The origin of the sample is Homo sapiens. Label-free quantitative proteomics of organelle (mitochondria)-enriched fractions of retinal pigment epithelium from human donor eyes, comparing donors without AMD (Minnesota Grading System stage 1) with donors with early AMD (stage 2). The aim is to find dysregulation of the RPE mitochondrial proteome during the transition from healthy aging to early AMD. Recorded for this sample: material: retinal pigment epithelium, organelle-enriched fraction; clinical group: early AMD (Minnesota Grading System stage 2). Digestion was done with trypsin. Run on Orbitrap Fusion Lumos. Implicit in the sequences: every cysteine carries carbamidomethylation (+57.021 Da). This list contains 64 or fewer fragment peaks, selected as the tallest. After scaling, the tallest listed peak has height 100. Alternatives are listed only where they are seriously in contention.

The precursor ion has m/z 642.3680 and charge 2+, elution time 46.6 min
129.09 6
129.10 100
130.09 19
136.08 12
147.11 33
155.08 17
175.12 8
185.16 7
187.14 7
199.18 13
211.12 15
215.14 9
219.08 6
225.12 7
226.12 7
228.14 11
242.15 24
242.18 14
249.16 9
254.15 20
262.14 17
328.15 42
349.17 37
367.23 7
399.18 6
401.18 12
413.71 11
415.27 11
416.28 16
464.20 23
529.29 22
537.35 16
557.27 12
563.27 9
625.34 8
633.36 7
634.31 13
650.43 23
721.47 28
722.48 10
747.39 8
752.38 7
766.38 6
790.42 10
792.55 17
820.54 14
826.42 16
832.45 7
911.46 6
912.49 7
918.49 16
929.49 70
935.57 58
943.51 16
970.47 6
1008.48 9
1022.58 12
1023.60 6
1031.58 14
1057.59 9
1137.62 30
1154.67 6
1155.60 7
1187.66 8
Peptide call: ARIPVIAVDSDK, very strong, 99%
Calculated mass: 1282.7245 Da; Share of listed intensity explained: 48%; Bond coverage: 9 of 11; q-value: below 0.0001; Order taken from the database: A1-R2, P4-V5
Fragment assignments: 129.10 [y1-H2O+]; 130.09 [y1-NH3+]; 147.11 [y1+]; 211.12 [b2-NH3+]; 228.14 [b2+]; 262.14 [y2+]; 349.17 [y3+]; 464.20 [y4+]; 537.35 [b5+]; 563.27 [y5+]; 633.36 [p-H2O++]; 634.31 [y6+]; 650.43 [b6+]; 721.47 [b7+]; 747.39 [y7+]; 792.55 [a8+]; 820.54 [b8+]; 935.57 [b9+]; 943.51 [y9+]; 1137.62 [b11+]